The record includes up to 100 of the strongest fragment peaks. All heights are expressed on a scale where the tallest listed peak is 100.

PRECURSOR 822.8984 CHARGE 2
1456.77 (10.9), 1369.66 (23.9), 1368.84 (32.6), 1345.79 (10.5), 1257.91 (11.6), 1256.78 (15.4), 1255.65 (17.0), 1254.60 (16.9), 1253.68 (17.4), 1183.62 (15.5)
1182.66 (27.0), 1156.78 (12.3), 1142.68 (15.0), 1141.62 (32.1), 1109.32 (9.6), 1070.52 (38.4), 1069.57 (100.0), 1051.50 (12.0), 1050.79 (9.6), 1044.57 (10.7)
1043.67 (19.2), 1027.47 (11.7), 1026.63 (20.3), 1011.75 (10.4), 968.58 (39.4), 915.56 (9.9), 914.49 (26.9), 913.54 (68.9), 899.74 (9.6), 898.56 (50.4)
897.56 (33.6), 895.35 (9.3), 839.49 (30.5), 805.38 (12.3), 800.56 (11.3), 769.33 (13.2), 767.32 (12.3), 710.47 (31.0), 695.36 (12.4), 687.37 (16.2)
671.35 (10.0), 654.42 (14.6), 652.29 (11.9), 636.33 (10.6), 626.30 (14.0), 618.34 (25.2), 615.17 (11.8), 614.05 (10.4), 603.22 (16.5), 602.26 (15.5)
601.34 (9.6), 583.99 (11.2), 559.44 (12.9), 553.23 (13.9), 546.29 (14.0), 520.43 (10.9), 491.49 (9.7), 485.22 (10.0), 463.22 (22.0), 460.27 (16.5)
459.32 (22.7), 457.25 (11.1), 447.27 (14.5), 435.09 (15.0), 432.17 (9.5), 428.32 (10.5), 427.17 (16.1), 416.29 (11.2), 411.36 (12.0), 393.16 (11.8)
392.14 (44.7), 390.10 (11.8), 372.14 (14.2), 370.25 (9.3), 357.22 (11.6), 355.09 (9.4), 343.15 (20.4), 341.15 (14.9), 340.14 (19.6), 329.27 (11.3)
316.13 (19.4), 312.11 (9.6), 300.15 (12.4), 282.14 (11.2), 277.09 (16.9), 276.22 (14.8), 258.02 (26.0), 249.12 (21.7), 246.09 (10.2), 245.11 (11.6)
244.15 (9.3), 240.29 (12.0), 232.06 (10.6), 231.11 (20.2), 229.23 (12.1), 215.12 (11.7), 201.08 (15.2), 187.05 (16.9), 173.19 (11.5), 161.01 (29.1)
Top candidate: FEDAITEEFFLQR (prob. 0.99)
Elemental formula: C76H109N17O24 | Theoretical neutral mass: 1643.7831 Da | Cleavages seen: 8 of 12 | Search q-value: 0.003 | Measured neutral mass: 1643.782 Da | Residues the ladder does not order: F1-E2, L11-R13
Assigned peaks: a2 = 249.12 | b2 = 277.09 | b3 = 392.14 | b3 M+1 = 393.16 | y3 = 416.29 | b4 = 463.22 | y5 = 710.47 | y6 = 839.49 | y7 = 968.58 | y8 = 1069.57 | y8 M+1 = 1070.52 | y9 = 1182.66 | y9 M+1 = 1183.62 | y10 = 1253.68 | y10 M+1 = 1254.60 | y11 = 1368.84 | y11 M+1 = 1369.66

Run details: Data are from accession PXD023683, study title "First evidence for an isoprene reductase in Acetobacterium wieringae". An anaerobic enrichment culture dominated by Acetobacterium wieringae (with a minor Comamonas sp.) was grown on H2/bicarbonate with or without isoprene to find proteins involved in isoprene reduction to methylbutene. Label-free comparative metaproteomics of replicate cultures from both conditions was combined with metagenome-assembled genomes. Experimental condition: organism: enrichment culture (Acetobacterium wieringae and Comamonas sp.); material: cells; medium: H2/bicarbonate minimal medium; treatment: isoprene; time: 10 days. The digesting enzyme was trypsin. Instrument = Orbitrap Fusion Lumos; fragmentation = HCD. Fragment m/z values are accurate only to about 0.5.